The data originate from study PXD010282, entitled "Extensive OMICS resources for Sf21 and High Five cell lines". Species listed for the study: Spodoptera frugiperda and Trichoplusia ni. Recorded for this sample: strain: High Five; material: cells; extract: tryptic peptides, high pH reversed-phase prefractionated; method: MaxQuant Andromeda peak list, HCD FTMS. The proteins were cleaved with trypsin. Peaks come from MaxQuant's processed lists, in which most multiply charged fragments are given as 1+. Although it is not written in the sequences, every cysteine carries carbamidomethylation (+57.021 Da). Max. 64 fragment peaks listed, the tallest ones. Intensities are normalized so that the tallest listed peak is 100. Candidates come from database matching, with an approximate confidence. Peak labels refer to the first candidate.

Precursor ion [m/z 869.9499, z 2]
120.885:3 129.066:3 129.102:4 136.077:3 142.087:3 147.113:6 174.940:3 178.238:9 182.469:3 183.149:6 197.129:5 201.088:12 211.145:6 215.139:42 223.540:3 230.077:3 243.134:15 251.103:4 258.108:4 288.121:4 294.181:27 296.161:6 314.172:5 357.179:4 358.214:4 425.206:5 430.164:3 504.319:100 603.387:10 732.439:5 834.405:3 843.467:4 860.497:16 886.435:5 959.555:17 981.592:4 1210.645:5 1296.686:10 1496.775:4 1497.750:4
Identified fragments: y1 = 147.113, y2 = 294.181, y4 = 504.319, y5 = 603.387, y7 = 860.497, y8 = 959.555, y11 = 1296.686, y13 = 1496.775, b2 = 243.134, b3 = 314.172, y1-H2O = 129.102, y7-NH3 = 843.467, b3-H2O = 296.161, b4-H2O = 425.206, a2 = 215.139, int PI-CO = 183.149, int VP = 197.129, int AE = 201.088, int PI = 211.145, int SY = 251.103, int QE = 258.108, int AES = 288.121, int VQE = 357.179, int PIF = 358.214, imm Y = 136.077
Hits:
#1 EIAESSYVQEVPIFK - very strong, 99%
Mods: none; Intensity explained: 84%; Bonds covered: 9 of 14; Observed mass: 1737.885 Da